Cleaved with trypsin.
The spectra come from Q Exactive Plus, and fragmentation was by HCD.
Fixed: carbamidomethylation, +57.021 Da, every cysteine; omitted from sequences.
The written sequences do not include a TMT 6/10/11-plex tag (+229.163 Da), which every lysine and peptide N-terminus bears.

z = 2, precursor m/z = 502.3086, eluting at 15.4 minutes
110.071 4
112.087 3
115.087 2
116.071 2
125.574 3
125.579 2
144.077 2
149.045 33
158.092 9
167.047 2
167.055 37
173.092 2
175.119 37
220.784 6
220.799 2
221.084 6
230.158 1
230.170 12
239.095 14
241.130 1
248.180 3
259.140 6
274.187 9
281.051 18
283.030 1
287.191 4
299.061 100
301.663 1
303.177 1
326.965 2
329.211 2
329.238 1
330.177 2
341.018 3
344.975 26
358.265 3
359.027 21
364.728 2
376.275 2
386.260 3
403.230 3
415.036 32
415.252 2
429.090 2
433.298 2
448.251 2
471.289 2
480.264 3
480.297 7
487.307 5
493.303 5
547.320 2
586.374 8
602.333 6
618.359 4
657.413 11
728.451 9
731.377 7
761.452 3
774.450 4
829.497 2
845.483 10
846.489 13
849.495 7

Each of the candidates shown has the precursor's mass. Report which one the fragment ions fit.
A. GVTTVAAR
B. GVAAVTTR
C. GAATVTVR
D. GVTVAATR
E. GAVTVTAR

Which one? D, GVTVAATR. Per candidate, the matched b and y ions number 6 for A, 7 for B, 4 for C, 9 for D and 5 for E.

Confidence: 0.99
Marked peaks:
m/z 112.087: imm(R-NH3)
m/z 158.092: y1-NH3
m/z 175.119: y1
m/z 230.170: intact tag
m/z 259.140: y2-NH3
m/z 287.191: b1
m/z 330.177: y3-NH3
m/z 358.265: a2
m/z 386.260: b2
m/z 487.307: b3
m/z 493.303: precursor-H2O++
m/z 586.374: b4
m/z 618.359: y6
m/z 657.413: b5
m/z 728.451: b6
m/z 829.497: b7